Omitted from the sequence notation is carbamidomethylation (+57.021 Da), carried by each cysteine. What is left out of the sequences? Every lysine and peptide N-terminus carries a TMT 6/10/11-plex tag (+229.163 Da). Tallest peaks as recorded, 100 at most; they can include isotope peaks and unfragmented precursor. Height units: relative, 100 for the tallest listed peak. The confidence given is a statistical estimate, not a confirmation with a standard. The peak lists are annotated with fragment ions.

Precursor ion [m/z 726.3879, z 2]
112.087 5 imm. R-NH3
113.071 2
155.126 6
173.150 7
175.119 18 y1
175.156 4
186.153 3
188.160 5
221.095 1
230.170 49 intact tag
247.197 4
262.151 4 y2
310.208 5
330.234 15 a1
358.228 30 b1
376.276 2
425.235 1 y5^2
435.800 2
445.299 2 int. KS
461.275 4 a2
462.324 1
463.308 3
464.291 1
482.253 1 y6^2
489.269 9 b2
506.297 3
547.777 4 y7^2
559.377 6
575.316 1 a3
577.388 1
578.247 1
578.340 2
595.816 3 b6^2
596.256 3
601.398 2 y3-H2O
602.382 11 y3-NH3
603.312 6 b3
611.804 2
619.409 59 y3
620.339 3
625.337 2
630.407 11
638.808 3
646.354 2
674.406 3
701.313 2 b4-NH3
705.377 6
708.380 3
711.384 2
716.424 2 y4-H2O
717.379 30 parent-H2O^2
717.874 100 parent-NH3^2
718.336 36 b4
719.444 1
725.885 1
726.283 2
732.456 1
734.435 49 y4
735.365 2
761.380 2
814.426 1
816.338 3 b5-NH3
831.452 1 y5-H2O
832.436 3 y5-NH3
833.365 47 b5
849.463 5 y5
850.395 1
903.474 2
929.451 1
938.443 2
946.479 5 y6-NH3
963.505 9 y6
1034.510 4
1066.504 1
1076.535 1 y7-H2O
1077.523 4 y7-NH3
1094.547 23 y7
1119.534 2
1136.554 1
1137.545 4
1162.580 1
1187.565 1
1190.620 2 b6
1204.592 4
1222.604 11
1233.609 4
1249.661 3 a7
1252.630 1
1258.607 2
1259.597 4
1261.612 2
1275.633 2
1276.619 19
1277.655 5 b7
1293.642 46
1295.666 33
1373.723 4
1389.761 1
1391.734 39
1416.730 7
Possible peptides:
- QMNDDKSR, probability 99%
Modifications: only the fixed ones | Molecular formula: C53[13C]8H104N16[15N]2O20S | Monoisotopic mass: 1450.7604 Da | Bond coverage: 7 of 7 | Precursor neutral mass: 1450.761 Da

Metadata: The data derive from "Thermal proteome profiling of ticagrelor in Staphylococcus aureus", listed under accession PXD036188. The analysed material came from Staphylococcus aureus. Proteolytic enzyme: trypsin. Acquisition instrument: Q Exactive.